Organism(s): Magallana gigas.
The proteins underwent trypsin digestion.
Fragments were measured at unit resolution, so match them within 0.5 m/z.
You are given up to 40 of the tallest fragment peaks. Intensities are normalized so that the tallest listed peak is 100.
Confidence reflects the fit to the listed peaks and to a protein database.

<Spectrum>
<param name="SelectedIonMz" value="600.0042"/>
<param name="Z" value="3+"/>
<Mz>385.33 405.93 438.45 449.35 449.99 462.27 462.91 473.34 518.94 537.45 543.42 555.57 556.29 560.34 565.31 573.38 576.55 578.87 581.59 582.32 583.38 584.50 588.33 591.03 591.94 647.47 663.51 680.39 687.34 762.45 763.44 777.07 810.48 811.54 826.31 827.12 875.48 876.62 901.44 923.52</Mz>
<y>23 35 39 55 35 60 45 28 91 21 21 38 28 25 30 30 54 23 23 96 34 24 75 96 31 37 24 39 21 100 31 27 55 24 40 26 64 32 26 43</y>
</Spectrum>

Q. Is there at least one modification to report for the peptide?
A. No modifications to list.

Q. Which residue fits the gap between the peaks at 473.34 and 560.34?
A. A residue mass of 87.03, that of serine (S), matches the observed gap of 87.00.

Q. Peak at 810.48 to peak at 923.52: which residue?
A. The spacing comes out at 113.04. That corresponds to leucine or isoleucine (L/I), residue mass 113.08.

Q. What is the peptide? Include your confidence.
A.
1. DLKPENLLLDSSLNVK (very high)

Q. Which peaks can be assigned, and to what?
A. 405.93 -> b7++; 438.45 -> y8++; 462.27 -> b8++; 473.34 -> y4; 518.94 -> b9++; 560.34 -> y5; 565.31 -> b5-H2O; 576.55 -> b10++; 647.47 -> y6; 663.51 -> b12++; 762.45 -> y7; 763.44 -> y7 isotope; 777.07 -> b14++; 810.48 -> b7; 811.54 -> b7 isotope; 875.48 -> y8; 876.62 -> y8 isotope; 923.52 -> b8